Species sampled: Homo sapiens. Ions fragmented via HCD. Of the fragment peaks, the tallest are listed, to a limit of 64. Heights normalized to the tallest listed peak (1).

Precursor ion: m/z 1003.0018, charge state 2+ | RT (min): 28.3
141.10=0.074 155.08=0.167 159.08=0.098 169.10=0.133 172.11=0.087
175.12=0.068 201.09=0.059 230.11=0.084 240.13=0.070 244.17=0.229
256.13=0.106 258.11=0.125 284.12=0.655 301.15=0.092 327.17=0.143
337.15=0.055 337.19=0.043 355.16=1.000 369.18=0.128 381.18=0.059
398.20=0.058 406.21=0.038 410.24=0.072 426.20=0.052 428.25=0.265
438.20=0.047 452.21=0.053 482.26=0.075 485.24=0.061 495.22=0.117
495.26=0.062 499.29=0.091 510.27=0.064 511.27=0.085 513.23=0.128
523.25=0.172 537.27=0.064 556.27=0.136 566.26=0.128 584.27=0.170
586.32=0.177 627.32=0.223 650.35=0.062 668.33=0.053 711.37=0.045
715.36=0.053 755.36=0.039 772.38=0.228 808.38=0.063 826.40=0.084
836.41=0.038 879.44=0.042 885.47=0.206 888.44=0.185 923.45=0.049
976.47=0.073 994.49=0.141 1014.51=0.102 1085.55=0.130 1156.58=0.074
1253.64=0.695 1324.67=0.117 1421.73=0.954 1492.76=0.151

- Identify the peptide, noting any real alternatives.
  TGAPGEAPAPAAELGESAPSPK
Probability correct: 0.99

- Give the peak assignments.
  244.17: y2, 428.25: y4, 499.29: y5, 586.32: y6, 715.36: y7, 772.38: y8, 885.47: y9, 1014.51: y10, 1085.55: y11, 1156.58: y12, 1253.64: y13, 627.32: y13^2, 1324.67: y14, 1421.73: y15, 711.37: y15^2, 1492.76: y16, 888.44: y19^2, 159.08: b2, 230.11: b3, 327.17: b4, 513.23: b6, 584.27: b7, 410.24: y4-H2O, 482.26: y5-NH3, 755.36: y8-NH3, 879.44: y19-H2O^2, 495.22: b6-H2O, 566.26: b7-H2O, 485.24: a6, 556.27: a7, 994.49: precursor-NH3^2, 141.10: internal AP-CO, 155.08: internal PG, 169.10: internal AP, 201.09: internal EA, 240.13: internal APA, 256.13: internal SAP, 258.11: internal GEA, 284.12: internal PGE, 337.19: internal APAP, 355.16: internal APGE, 369.18: internal EAPA, 452.21: internal PGEAP, 523.25: internal PGEAPA, 537.27: internal PAPAAE

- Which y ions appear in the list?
  y2, y4, y5, y6, y7, y8, y9, y10, y11, y12, y13, y14, y15, y16 and y19.

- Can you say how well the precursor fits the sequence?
  Against the calculated m/z of 1002.9973, the error is +4.5 ppm.

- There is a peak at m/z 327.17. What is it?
  Ion b4 is the peak at m/z 327.17: the first 4 residues (TGAP), charge 1+.

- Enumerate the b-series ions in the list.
  b2, b3, b4, b6 and b7.